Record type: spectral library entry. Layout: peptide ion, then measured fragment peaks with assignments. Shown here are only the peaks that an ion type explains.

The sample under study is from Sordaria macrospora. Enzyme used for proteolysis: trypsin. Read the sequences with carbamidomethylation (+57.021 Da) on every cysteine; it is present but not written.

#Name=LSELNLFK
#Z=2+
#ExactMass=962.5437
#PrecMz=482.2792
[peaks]
84.081 = 2 [imm(K-17)]
86.097 = 100 [imm(L/I)]
102.055 = 4 [imm(E)]
120.081 = 3 [imm(F)]
130.086 = 3 [y1-17]
147.113 = 5 [y1]
173.128 = 20 [a2]
183.112 = 4 [b2-18]
189.087 = 1 [int(SE-28)]
199.071 = 1 [int(SE-18)]
200.140 = 1 [int(LN-28)]
201.123 = 11 [b2]
217.081 = 3 [int(SE)]
228.134 = 6 [int(LN)]
294.181 = 13 [y2]
312.154 = 4 [b3-18]
330.166 = 2 [b3]
339.165 = 4 [int(ELN-18)]
341.218 = 2 [int(LNL)]
357.174 = 6 [int(ELN)]
407.264 = 5 [y3]
444.209 = 3 [int(SELN)]
470.264 = 2 [int(ELNL)]
504.281 = 2 [y4-17]
521.309 = 7 [y4]
557.293 = 3 [b5]
634.391 = 13 [y5]
745.426 = 3 [y6-18]
763.435 = 14 [y6]
832.451 = 2 [y7-18]
833.437 = 1 [y7-17]
850.465 = 25 [y7]
//
Confidence in the match: 99%

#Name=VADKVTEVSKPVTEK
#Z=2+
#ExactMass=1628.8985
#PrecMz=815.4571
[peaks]
129.102 = 26 [y1-18]
130.086 = 1 [y1-17]
143.118 = 1 [a2]
147.113 = 3 [y1]
171.112 = 4 [b2]
197.129 = 1 [int(PV)]
216.134 = 2 [int(SK)]
231.097 = 1 [int(TE)]
244.129 = 23 [int(DK)]
258.146 = 5 [a3]
276.156 = 5 [y2]
286.140 = 6 [b3]
298.177 = 2 [int(PVT)]
315.165 = 4 [int(ADK)]
315.203 = 2 [int(VSK)]
330.167 = 2 [int(VTE)]
343.198 = 3 [int(DKV)]
377.203 = 16 [y3]
396.224 = 3 [b4-18]
414.234 = 25 [b4]
427.218 = 2 [int(PVTE)]
444.245 = 1 [int(DKVT)]
476.267 = 1 [y4]
485.309 = 6 [a5]
495.292 = 16 [b5-18]
513.302 = 44 [b5]
555.317 = 4 [y5-18]
573.323 = 50 [y5]
596.341 = 2 [b6-18]
614.351 = 8 [b6]
663.882 = 2 [y12-18^2]
672.890 = 14 [y12^2]
701.422 = 9 [y6]
725.382 = 5 [b7-18]
730.398 = 12 [y13^2]
743.390 = 15 [b7]
765.915 = 8 [y14^2]
788.451 = 33 [y7]
806.453 = 17 [p-18^2]
824.451 = 3 [b8-18]
842.460 = 20 [b8]
887.518 = 23 [y8]
929.489 = 5 [b9]
998.551 = 3 [y9-18]
1016.558 = 19 [y9]
1057.590 = 10 [b10]
1099.600 = 7 [y10-18]
1117.615 = 100 [y10]
1198.661 = 4 [y11-18]
1216.676 = 41 [y11]
1253.708 = 8 [b12]
1354.762 = 3 [b13]
1459.815 = 3 [y13]
//
Confidence in the match: 99%

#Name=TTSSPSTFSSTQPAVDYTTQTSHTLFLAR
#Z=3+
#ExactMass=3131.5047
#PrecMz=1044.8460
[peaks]
230.115 = 2 [int(TQ)]
246.157 = 2 [y2]
268.130 = 4 [int(PST-18)]
268.164 = 1 [int(PAV)]
272.125 = 7 [b3-18]
286.141 = 2 [int(PST)]
331.161 = 2 [int(TTQ)]
359.157 = 8 [b4-18]
359.239 = 4 [y3]
383.193 = 6 [int(PAVD)]
433.211 = 1 [int(PSTF)]
506.309 = 6 [y4]
520.239 = 2 [int(PSTFS)]
619.394 = 4 [y5]
720.442 = 8 [y6]
827.426 = 4 [y14^2]
857.506 = 5 [y7]
944.530 = 7 [y8]
1016.007 = 2 [y18-18^2]
1016.515 = 7 [y18-17^2]
1110.550 = 2 [y20-17^2]
1162.602 = 5 [y21^2]
1173.637 = 6 [y10]
1236.110 = 4 [y22^2]
1236.619 = 7 [y22^2+i]
1274.688 = 16 [y11]
1369.653 = 2 [y25-18^2]
1370.165 = 3 [y25-17^2]
1375.733 = 16 [y12]
1378.707 = 3 [y25^2]
1538.793 = 21 [y13]
1653.818 = 24 [y14]
1752.880 = 7 [y15]
1823.929 = 3 [y16]
1902.975 = 7 [y17-18]
1920.994 = 100 [y17]
2150.094 = 9 [y19]
2237.111 = 12 [y20]
2306.121 = 6 [y21-18]
2453.196 = 3 [y22-18]
2659.290 = 6 [y24]
//
Confidence in the match: 99%

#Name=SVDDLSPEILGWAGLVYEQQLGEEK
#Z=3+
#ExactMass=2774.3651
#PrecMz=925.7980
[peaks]
201.123 = 2 [int(LS)]
227.102 = 13 [int(PE)]
242.150 = 3 [int(QL)]
258.145 = 8 [y2-18]
265.118 = 3 [int(YE-28)]
276.155 = 8 [y2]
293.112 = 2 [int(YE)]
302.135 = 3 [b3]
314.135 = 2 [int(SPE)]
316.147 = 2 [int(DLS)]
340.185 = 10 [int(PEI)]
387.186 = 3 [y3-18]
399.150 = 3 [b4-18]
405.196 = 3 [y3]
417.160 = 6 [b4]
428.224 = 2 [int(LGWA)]
431.177 = 4 [int(DDLS)]
453.272 = 4 [int(PEIL)]
462.219 = 31 [y4]
502.251 = 4 [a5]
512.229 = 4 [b5-18]
530.242 = 4 [b5]
575.302 = 14 [y5]
589.281 = 2 [a6]
599.266 = 7 [b6-18]
617.275 = 8 [b6]
685.341 = 5 [y6-18]
696.366 = 4 [int(PEILGW)]
703.355 = 7 [y6]
813.401 = 3 [y7-18]
814.387 = 11 [y7-17]
831.425 = 16 [y7]
938.453 = 3 [b9-18]
942.436 = 5 [y8-18]
956.451 = 4 [b9]
960.458 = 28 [y8]
1069.522 = 3 [b10]
1108.540 = 4 [b11-18]
1123.525 = 100 [y9]
1126.562 = 3 [b11]
1222.595 = 45 [y10]
1335.651 = 6 [y24-18^2]
1392.702 = 36 [y12]
1463.730 = 17 [y13]
1706.833 = 8 [y15]
//
Confidence in the match: 99%

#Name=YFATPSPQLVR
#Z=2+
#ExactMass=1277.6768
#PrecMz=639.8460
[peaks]
120.081 = 11 [imm(F)]
136.076 = 31 [imm(Y)]
145.097 = 2 [int(AT-28)]
157.098 = 2 [int(PS-28)]
173.092 = 6 [int(AT)]
175.119 = 4 [y1]
185.092 = 2 [int(PS)]
219.113 = 3 [int(FA)]
226.119 = 1 [int(PQ)]
283.144 = 53 [a2]
302.150 = 3 [int(FAT-18)]
306.694 = 3 [y5^2]
311.138 = 36 [b2]
320.161 = 3 [int(FAT)]
382.175 = 11 [b3]
398.737 = 5 [y7^2]
440.259 = 3 [y8-18^2]
449.264 = 2 [y8^2]
465.212 = 2 [b4-18]
475.776 = 4 [y9-18^2]
483.224 = 3 [b4]
612.381 = 10 [y5]
699.421 = 6 [y6]
779.435 = 3 [y7-17]
796.467 = 100 [y7]
897.516 = 19 [y8]
950.545 = 7 [y9-18]
968.553 = 45 [y9]
1115.609 = 1 [y10]
//
Confidence in the match: 99%